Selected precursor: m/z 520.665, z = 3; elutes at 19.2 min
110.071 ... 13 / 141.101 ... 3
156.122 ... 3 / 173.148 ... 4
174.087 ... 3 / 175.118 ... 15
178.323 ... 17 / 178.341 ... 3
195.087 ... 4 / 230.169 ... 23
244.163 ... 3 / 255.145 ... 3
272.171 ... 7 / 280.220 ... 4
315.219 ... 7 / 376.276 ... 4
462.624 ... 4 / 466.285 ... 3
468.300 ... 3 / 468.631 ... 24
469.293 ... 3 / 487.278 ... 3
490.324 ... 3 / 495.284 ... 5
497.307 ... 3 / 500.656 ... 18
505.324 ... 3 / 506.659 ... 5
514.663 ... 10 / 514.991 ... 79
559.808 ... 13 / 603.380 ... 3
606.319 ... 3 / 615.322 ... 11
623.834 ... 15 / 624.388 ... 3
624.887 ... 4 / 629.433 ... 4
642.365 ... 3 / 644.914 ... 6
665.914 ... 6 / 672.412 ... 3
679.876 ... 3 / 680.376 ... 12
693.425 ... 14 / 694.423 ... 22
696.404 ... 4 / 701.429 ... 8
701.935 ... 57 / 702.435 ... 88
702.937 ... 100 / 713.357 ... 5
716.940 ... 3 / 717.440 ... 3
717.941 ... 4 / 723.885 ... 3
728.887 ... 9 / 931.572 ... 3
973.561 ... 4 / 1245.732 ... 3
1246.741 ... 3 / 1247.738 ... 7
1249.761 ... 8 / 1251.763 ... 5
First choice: (tmt)-K(tmt)SQEK(tmt)PR
How sure: 95%
Monoisotopic mass: 1558.9764 Da
Backbone bonds with an ion: 4 of 6
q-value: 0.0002
Protein's organism: Homo sapiens
Measured neutral mass: 1558.973 Da
Matched peaks:
514.99 p-NH3^3
230.17 whole tag
175.12 y(1)
514.66 p-H2O^3
315.22 y(3)^2
272.17 y(2)
644.91 b(5)^2
973.56 y(6)
629.43 y(3)
255.15 y(2)-NH3
931.57 b(4)
487.28 y(6)^2
466.29 b(4)^2

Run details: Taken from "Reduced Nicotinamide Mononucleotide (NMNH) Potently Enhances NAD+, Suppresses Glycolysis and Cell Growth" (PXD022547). Biological source: Homo sapiens. Conditions of this sample: material: cultured cells. The enzyme used for digestion was trypsin. Setup: Orbitrap Fusion Lumos, HCD.